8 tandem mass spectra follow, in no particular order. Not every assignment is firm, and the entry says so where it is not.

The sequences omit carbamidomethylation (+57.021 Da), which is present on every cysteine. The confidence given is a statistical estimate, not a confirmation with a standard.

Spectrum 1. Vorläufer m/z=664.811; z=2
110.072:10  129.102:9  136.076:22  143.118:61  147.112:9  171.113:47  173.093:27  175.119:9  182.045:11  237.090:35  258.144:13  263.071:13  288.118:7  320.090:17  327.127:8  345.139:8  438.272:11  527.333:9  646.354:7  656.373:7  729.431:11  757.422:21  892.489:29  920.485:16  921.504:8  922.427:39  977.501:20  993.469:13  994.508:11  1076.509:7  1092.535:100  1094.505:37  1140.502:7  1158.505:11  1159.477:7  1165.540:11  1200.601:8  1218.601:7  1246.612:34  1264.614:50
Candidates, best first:
1) VASLRETYGDM(+15.99)A - almost certain
Fragment annotation: 136.076 immonium Y, 143.118 a2, 171.113 b2, 173.093 y2-CH4SO, 237.090 y2, 258.144 b3, 263.071 internal DM(+15.99), 288.118 y3-CH4SO, 320.090 internal GDM(+15.99), 345.139 y4-CH4SO, 527.333 b5, 656.373 b6, 757.422 b7, 892.489 a8, 920.485 b8, 977.501 b9, 1092.535 b10, 1094.505 y10-CH4SO, 1140.502 y10-H2O, 1158.505 y10

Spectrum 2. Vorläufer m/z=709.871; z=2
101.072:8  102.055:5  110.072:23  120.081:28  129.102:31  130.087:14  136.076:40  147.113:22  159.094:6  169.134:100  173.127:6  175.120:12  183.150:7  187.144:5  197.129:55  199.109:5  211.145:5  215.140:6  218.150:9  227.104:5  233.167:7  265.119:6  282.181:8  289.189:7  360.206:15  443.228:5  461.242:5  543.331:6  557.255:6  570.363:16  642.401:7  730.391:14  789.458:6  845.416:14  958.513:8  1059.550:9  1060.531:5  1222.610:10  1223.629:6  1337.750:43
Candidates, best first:
1) PVYTLDCPLAAAK - almost certain
Fragment annotation: 129.102 y1-H2O, 130.087 y1-NH3, 136.076 immonium Y, 147.113 y1, 169.134 a2, 183.150 internal PL-CO, 187.144 internal TL-CO, 197.129 b2, 211.145 internal PL, 215.140 internal TL, 218.150 y2, 265.119 internal YT, 282.181 internal PLA, 289.189 y3, 443.228 b4-H2O, 461.242 b4, 570.363 y6, 730.391 y7, 845.416 y8, 958.513 y9, 1059.550 y10, 1222.610 y11

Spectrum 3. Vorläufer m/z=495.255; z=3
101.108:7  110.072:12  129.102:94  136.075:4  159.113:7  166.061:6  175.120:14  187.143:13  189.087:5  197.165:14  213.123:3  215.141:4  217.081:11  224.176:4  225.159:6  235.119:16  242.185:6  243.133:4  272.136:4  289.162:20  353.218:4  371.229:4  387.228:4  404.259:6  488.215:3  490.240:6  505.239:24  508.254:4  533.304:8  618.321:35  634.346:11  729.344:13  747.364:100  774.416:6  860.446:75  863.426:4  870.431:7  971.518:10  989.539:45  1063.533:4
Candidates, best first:
1) PHSVSLNDTETRK - highly likely
Fragment annotation: 101.108 immonium K, 110.072 immonium H, 129.102 y1-H2O, 235.119 b2, 387.228 y3-NH3, 404.259 y3, 490.240 b5-H2O, 508.254 b5, 533.304 y4, 634.346 y5, 863.426 y7, 1063.533 y9

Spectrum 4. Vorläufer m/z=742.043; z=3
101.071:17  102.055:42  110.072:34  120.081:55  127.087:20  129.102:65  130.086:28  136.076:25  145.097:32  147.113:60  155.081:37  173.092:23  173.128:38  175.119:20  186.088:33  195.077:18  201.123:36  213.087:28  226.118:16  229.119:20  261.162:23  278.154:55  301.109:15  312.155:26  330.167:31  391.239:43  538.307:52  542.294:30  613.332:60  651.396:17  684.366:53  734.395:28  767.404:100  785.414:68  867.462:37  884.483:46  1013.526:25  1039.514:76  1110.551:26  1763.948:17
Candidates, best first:
1) KN(+0.98)GQLAATVETAGDSELFLMK - more likely than not
2) KNGQ(+0.98)LAATVETAGDSELFLMK - less likely
Positional isomers that this scan does not fully resolve.
Fragment annotation for the leading candidate: 101.071 immonium Q, 102.055 immonium E, 120.081 immonium F, 129.102 y1-H2O, 130.086 y1-NH3, 145.097 internal AT-CO, 147.113 y1, 155.081 internal AT-H2O, 173.092 internal AT, 173.128 internal TV-CO, 186.088 internal GQ, 201.123 internal TV, 226.118 b2-H2O, 229.119 internal VE, 261.162 internal LF, 278.154 y2, 312.155 internal TVE-H2O, 330.167 internal TVE, 391.239 y3, 538.307 y4, 542.294 b5, 613.332 b6, 651.396 y5, 684.366 b7, 767.404 b8-H2O, 785.414 b8, 867.462 y7, 884.483 b9, 1013.526 b10, 1039.514 y9, 1110.551 y10

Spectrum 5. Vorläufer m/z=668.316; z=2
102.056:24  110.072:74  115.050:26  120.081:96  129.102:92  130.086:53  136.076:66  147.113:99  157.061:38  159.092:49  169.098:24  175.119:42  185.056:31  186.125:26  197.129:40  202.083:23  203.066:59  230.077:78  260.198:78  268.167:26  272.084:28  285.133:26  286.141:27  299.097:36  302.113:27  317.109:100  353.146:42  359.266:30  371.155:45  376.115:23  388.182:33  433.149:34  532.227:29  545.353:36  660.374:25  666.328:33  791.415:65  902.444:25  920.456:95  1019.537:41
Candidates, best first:
1) SNN(+0.98)VEMDWVLK - about even
2) SN(+0.98)NVEMDWVLK - about even
Positional isomers that this scan does not fully resolve.
Fragment annotation for the leading candidate: 102.056 immonium E, 129.102 y1-H2O, 130.086 y1-NH3, 147.113 y1, 159.092 immonium W, 185.056 b2-NH3, 202.083 b2, 230.077 internal NN(+0.98), 260.198 y2, 299.097 b3-H2O, 302.113 internal DW, 317.109 b3, 359.266 y3, 532.227 internal MDWV, 545.353 y4, 660.374 y5, 791.415 y6, 902.444 y7-H2O, 920.456 y7, 1019.537 y8

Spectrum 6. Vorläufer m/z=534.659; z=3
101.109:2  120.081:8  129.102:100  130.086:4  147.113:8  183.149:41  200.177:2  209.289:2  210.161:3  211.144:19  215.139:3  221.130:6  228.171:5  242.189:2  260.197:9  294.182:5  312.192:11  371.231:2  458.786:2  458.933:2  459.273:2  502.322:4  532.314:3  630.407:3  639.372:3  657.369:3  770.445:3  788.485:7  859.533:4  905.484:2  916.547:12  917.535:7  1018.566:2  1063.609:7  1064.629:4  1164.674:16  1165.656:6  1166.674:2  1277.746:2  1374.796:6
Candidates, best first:
1) KVNYVVQEAIVVIK - about even
Fragment annotation: 101.109 a1, 129.102 y1-H2O, 130.086 y1-NH3, 147.113 y1, 200.177 a2, 210.161 b2-H2O, 211.144 b2-NH3, 228.171 b2, 242.189 y2-H2O, 260.197 y2, 1374.796 y12

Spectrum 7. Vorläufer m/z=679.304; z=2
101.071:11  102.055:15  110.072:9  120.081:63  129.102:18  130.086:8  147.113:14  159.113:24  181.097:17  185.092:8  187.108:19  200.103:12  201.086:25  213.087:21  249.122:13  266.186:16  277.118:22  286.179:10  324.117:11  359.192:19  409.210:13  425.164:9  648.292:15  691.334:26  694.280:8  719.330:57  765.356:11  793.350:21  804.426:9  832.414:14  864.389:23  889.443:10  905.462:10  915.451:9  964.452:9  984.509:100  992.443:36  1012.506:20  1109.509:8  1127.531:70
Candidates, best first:
1) DSGRDYVAQFEA - more likely than not
Fragment annotation: 101.071 immonium Q, 102.055 immonium E, 120.081 immonium F, 201.086 y2-H2O, 694.280 b6, 765.356 a7, 793.350 b7, 864.389 b8, 964.452 a9, 992.443 b9

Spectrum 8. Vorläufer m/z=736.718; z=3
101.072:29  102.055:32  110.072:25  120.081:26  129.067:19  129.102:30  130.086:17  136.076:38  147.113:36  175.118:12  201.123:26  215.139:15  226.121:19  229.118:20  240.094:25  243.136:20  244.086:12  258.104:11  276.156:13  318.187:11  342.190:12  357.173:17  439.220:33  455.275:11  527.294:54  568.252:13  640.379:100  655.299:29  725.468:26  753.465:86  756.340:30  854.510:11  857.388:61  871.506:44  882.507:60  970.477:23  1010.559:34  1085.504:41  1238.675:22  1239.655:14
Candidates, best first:
1) RIQEILEQLDITTSEYEK - more likely than not
Fragment annotation: 101.072 immonium Q, 102.055 immonium E, 129.102 y1-H2O, 130.086 y1-NH3, 136.076 immonium Y, 147.113 y1, 201.123 internal LD-CO, 215.139 internal IT, 229.118 internal LD, 243.136 internal EI, 276.156 y2, 439.220 y3, 527.294 b4, 640.379 b5, 655.299 y5, 725.468 a6, 753.465 b6, 756.340 y6, 854.510 a7, 857.388 y7, 882.507 b7, 970.477 y8, 1010.559 b8, 1085.504 y9, 1238.675 b10

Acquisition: Sample source (organism): Rattus norvegicus. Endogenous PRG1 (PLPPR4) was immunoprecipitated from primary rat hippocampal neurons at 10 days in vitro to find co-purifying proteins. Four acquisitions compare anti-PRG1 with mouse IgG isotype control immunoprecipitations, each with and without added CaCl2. Neurons lysed in NP-40 buffer; overnight immunoprecipitation with anti-PRG1 or IgG isotype control, protein A/G beads, Laemmli elution, SDS-PAGE; LC-MS/MS on Q Exactive HF-X. Cleaved with trypsin. The spectra were recorded on Q Exactive HF-X. Multiply charged fragments may be listed at their singly charged m/z, since the data were charge-deconvoluted.